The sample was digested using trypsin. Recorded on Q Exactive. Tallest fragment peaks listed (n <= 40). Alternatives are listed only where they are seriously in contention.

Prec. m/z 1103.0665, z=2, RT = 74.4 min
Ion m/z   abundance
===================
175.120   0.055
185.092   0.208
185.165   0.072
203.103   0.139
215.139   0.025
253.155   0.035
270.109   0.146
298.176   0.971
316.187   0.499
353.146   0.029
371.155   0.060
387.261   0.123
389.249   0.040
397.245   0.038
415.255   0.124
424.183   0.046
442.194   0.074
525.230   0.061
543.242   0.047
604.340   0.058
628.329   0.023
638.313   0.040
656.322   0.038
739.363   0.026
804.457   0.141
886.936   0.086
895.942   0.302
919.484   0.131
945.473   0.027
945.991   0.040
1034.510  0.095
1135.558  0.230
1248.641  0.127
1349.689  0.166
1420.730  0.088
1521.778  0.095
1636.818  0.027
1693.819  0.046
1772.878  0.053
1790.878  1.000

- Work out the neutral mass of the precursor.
  2204.118 Da, which is the difference m/z − 1.00728 multiplied by 2.

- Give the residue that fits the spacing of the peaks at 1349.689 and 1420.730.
  The step is 71.041; alanine (A) has residue mass 71.037 and matches it.

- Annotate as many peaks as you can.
  y1+ +R 175.120
y3+ +TL 389.249
y5+ +SQ 604.340
y7+ +SL 804.457
y8+ +D 919.484
y9+ +D 1034.510
y10+ +T 1135.558
y11+ +L 1248.641
y12+ +T 1349.689
y13+ +A 1420.730
y14+ +T 1521.778
y16+ +GD 1693.819
y17+ +P 1790.878
y17++ 895.942
y18++ +V 945.473
b2+ +TT 203.103
b3+ +L 316.187
b4+ +V 415.255
y17-H2O+ 1772.878
y17-H2O++ 886.936
b2-H2O+ 185.092
b3-H2O+ 298.176
b4-H2O+ 397.245
a4+ 387.261
internal-TL 215.139
internal-PGD 270.109
internal-PGDT 371.155
internal-PGDTA 442.194
internal-PGDTAT 543.242

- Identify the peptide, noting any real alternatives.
  TTLVPGDTATLTDDSLSQTLR
Conf.: 99%
Could also be: none close

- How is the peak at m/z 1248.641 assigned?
  m/z: 1248.641 | Ion: y11+ | Description: the last 11 residues (LTDDSLSQTLR), charge 1+

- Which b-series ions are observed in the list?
  b2, b3 and b4.